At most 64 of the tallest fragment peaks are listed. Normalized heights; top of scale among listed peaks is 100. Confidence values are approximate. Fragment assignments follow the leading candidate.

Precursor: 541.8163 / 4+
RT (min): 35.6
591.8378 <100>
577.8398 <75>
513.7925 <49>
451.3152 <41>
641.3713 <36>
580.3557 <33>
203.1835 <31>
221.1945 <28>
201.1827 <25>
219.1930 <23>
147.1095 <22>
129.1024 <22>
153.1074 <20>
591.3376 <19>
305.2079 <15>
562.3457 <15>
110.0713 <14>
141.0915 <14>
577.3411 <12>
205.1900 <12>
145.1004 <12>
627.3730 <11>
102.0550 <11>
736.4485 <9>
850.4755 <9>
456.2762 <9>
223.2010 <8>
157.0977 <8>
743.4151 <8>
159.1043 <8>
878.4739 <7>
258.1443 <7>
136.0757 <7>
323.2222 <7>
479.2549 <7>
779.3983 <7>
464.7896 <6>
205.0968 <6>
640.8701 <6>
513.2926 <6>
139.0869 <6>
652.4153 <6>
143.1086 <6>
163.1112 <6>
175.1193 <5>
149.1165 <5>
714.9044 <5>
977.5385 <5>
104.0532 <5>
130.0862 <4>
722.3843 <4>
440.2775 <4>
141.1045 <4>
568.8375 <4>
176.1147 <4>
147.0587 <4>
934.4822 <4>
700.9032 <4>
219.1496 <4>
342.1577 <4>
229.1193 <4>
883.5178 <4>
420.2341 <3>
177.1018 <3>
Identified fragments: 451.3152 [y1 +K(+304.21)], 580.3557 [y2 +E], 736.4485 [y4 +GV], 883.5178 [y5 +F], 479.2549 [b1 +(+304.21)-C(+71.04)], 456.2762 [b2²⁺ +K(+304.21)], 513.7925 [b3²⁺ +D], 591.8378 [b5²⁺ +GV], 641.3713 [b6²⁺ +V], 714.9044 [b7²⁺ +F], 743.4151 [b8²⁺ +G], 562.3457 [y2-H2O], 102.0550 [imm. E], 305.2079 [cleaved tag]
Best match: (+304.21)-C(+71.04)K(+304.21)DGVVFGVEK(+304.21) - very likely, 90%
Mass error: -5.9 ppm; Matched intensity: 39%; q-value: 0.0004; Protein: Proteasome subunit alpha type (PSMA3, A0A452EWR7); Residues: 42-52; Species: Capra hircus; Precursor neutral mass: 2163.236 Da

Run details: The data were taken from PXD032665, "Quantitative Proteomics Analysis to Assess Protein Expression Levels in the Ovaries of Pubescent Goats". The sample was prepared from Capra hircus. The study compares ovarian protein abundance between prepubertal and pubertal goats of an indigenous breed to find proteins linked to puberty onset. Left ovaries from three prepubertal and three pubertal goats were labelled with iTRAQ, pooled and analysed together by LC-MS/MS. Sample details: strain: Anhui white goat; material: ovary; itraq mix: prepubertal and pubertal ovaries. The proteins underwent trypsin digestion. Measurements were performed with Q Exactive HF as the instrument.